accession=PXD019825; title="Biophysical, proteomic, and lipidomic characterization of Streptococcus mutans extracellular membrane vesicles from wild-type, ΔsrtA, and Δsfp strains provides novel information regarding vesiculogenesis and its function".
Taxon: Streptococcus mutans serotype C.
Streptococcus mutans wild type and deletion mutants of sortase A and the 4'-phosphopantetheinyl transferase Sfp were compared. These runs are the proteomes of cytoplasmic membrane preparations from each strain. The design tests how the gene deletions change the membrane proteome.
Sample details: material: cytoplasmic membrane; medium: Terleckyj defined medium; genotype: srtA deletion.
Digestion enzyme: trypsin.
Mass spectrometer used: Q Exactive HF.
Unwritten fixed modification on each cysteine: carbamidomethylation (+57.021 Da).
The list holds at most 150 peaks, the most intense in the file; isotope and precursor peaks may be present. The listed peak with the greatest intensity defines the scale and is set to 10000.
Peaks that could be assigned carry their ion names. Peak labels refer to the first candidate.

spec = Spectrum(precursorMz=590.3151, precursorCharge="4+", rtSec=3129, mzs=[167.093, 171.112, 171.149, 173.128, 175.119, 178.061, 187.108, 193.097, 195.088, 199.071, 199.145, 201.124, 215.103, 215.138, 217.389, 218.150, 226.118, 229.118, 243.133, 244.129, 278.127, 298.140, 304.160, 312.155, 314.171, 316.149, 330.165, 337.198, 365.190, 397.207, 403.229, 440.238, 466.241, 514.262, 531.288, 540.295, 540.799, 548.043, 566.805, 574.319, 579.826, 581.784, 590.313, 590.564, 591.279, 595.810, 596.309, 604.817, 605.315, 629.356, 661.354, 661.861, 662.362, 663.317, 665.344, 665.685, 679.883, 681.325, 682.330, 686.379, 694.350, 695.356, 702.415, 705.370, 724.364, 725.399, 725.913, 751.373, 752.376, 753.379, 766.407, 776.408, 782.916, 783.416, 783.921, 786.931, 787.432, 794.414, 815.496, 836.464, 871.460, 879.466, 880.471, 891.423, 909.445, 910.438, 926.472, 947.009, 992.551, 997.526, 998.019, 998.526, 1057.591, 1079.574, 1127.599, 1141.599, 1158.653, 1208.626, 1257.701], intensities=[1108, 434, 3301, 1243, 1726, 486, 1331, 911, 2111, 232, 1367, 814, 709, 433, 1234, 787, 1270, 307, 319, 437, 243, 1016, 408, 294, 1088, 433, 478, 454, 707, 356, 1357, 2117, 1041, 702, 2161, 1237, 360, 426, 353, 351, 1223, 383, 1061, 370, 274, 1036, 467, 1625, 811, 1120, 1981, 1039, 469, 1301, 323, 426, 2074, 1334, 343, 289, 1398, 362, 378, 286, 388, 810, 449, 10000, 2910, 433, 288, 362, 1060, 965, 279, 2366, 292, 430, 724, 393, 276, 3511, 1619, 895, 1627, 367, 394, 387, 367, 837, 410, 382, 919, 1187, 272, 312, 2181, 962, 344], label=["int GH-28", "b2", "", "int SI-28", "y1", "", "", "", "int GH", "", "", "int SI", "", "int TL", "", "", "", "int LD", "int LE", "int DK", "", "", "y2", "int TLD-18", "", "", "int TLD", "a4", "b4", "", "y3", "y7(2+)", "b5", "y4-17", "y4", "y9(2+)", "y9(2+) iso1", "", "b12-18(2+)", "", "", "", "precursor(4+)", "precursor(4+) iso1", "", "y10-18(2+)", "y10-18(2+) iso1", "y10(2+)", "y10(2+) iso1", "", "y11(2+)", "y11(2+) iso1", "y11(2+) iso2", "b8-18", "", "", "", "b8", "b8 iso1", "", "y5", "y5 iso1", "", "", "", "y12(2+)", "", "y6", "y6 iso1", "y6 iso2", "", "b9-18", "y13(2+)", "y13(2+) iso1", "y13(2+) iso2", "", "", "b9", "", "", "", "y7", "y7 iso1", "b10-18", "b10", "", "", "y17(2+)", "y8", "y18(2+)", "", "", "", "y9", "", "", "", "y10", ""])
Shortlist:
* GLGHTGGTLDKLESIKGYQVER [almost certain]
Molecular formula: C102H168N30O34 | Calculated monoisotopic mass: 2357.2339 Da | Precursor mass error: -1.1 ppm | Share of listed intensity explained: 66% | Cleavages seen: 17 of 21 | Protein: Pyrimidine-nucleoside phosphorylase (IGS65_002650, A0AAX1K3S3) | Location: 113-134 | Neutral mass: 2357.231 Da | Order not fixed by the main ion series: G1-L2, G3-H4, G6-T8
Further peaks fit a co-eluting peptide: VVDVTVTNQLKQEVAK [z=3] - b2 = 199.145, y2 = 218.150, b3 = 314.171, y5 = 574.319, y6 = 702.415, y7 = 815.496, y9 = 1057.591